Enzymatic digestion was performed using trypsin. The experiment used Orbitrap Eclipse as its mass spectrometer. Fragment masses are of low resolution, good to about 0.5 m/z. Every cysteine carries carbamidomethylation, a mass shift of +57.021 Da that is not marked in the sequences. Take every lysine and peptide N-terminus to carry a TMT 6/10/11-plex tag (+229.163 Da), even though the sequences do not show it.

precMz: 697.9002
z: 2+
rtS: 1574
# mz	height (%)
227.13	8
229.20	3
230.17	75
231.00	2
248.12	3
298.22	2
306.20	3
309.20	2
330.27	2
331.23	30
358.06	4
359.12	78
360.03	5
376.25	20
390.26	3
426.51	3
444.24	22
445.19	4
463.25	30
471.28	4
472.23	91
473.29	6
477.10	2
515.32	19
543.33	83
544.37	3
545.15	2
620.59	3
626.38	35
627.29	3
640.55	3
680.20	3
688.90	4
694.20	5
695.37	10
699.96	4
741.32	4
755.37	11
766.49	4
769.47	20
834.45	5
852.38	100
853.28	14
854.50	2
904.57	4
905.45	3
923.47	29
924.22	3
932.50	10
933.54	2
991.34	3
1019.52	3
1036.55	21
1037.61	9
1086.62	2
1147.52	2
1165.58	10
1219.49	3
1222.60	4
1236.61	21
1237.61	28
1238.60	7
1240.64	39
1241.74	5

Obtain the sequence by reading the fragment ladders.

The precursor at m/z 697.9002, charge 2+, has a neutral mass of 1393.786 Da.

y series (read from the C-terminus; start 19.018, water plus a proton):
y1 376.25: +357.23 = K(+229.16)
y2 463.25: +87.00 = S
y3 626.38: +163.13 = Y
y4 755.37: +128.99 = E
y5 852.38: +97.01 = P
y6 923.47: +71.09 = A
y7 1036.55: +113.08 = L/I
From the final y ion to the whole peptide (MH+): 358.24 = E with the terminal +229.16

Start at 1.007 (a proton) and follow the b series from the N-terminus:
b1 359.12: +358.11 = E with the terminal +229.16
b2 472.23: +113.11 = L/I
b3 543.33: +71.10 = A
b5 769.47: +226.14 = possibly E + P, or L/I + L/I (order not shown)
b6 932.50: +163.03 = Y
Subtracting water and the last b ion from MH+: 444.28 = possibly K(+229.16) + S (order not shown)

The peptide in the match is ELAPEYSK, at 1393.786 Da by calculation. These steps cannot tell L from I.

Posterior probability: 0.99
Peak labels: 331.23 [a_1] | 359.12 [b_1] | 360.03 [b_1 M+1] | 376.25 [y_1] | 444.24 [a_2] | 463.25 [y_2] | 472.23 [b_2] | 473.29 [b_2 M+1] | 515.32 [a_3] | 543.33 [b_3] | 544.37 [b_3 M+1] | 626.38 [y_3] | 627.29 [y_3 M+1] | 688.90 [p-18^2+] | 755.37 [y_4] | 769.47 [b_5] | 834.45 [y_5-18] | 852.38 [y_5] | 853.28 [y_5 M+1] | 923.47 [y_6] | 932.50 [b_6] | 933.54 [b_6 M+1] | 1036.55 [y_7] | 1037.61 [y_7 M+1]